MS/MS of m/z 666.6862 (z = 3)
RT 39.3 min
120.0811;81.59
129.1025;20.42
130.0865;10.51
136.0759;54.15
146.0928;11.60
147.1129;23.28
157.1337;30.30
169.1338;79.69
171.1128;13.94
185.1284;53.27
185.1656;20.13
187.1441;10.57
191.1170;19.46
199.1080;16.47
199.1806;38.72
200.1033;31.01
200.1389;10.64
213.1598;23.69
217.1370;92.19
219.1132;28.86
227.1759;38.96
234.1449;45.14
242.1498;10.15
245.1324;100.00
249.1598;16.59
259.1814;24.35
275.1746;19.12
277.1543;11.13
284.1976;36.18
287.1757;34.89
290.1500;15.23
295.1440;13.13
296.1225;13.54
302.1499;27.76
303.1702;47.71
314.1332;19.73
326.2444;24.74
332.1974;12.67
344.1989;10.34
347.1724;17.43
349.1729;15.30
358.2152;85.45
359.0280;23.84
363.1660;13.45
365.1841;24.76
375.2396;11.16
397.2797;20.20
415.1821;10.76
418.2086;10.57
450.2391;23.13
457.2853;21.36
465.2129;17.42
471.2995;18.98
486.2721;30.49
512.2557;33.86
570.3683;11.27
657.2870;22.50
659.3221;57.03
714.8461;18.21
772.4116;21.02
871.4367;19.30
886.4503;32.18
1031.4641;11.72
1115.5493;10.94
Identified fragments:
120.0811,imm F
129.1025,y1-H2O
130.0865,y1-NH3
147.1129,y1
217.1370,a2
234.1449,y2
245.1324,b2
296.1225,PTD-H2O internal
314.1332,PTD internal
326.2444,IIV internal
347.1724,y3-H2O
358.2152,b3
365.1841,y3
415.1821,PTDT internal
457.2853,MIIV internal
471.2995,b4
512.2557,y4
570.3683,b5
657.2870,PTDTQN internal
659.3221,y5
714.8461,y12 2+
772.4116,y6
886.4503,y7
1115.5493,y9
Candidates: {"LMIIVPTDTQNIFFMSK": "confident"}
Molecular formula: C92H148N20O25S2; Theoretical neutral mass: 1997.0366 Da; Error: +0.1 ppm; Intensity explained: 46%; Cleavages seen: 12 of 16; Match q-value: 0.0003; Protein: Alpha-1-antichymotrypsin (SERPINA3, P01011); Precursor neutral mass: 1997.037 Da

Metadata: organism=Homo sapiens. The sample: material: serum; clinical group: HLA-conferred type 1 diabetes risk; time: time of delivery. The digesting enzyme was trypsin. Acquisition: HCD on Q Exactive HF.